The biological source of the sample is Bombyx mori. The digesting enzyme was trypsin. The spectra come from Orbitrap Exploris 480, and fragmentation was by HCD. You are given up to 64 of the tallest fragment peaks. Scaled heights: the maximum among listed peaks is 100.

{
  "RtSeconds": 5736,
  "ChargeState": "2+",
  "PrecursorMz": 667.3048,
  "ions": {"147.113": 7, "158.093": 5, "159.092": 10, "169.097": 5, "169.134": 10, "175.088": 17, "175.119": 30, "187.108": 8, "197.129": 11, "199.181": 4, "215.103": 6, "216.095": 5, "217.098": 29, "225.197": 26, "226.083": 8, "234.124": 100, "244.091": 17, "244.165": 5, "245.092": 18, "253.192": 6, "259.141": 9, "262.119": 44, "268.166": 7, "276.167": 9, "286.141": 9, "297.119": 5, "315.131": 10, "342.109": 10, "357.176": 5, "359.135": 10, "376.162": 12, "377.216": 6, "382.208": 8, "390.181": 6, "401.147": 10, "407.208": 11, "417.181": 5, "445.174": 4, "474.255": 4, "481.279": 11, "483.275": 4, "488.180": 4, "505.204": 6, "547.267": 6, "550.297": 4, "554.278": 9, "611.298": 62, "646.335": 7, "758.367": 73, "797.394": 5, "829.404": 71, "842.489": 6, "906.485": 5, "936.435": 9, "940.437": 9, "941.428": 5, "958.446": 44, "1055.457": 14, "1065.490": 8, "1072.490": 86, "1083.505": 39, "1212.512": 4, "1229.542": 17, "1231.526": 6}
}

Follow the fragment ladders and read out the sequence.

The precursor appears at m/z 667.3048 with charge 2+; its neutral mass is 1332.595 Da.

y series (read from the C-terminus; start 19.018, water plus a proton):
y1 175.119: +156.101 = R
y2 276.167: +101.048 = T
y3 407.208: +131.041 = M
y4 554.278: +147.070 = F
y5 611.298: +57.020 = G
y6 758.367: +147.069 = F
y7 829.404: +71.037 = A
y8 958.446: +129.042 = E
y9 1072.490: +114.044 = N
What is left from the last y ion to MH+: 261.11 = possibly F + N (order not shown)

Starting from a proton (1.007), the b series reads from the N-terminus:
b2 262.119: +261.112 = possibly F + N (order not shown)
b3 376.162: +114.043 = N
b4 505.204: +129.042 = E

What the steps support is [261.112 Da]NEAFGFMTR; they leave the rest open.

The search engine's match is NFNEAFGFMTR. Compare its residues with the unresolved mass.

261.112 = NF (calculated 261.111)
The peptide's calculated mass is 1332.592 Da.

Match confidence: 99%
Labelled peaks:
175.119 → y1
276.167 → y2
407.208 → y3
554.278 → y4
611.298 → y5
758.367 → y6
829.404 → y7
958.446 → y8
1072.490 → y9
262.119 → b2
376.162 → b3
505.204 → b4
158.093 → y1-NH3
259.141 → y2-NH3
390.181 → y3-NH3
940.437 → y8-H2O
941.428 → y8-NH3
1055.457 → y9-NH3
245.092 → b2-NH3
359.135 → b3-NH3
488.180 → b4-NH3
234.124 → a2
226.083 → int(NE-H2O)
244.091 → int(NE)
297.119 → int(NEA-H2O)
315.131 → int(NEA)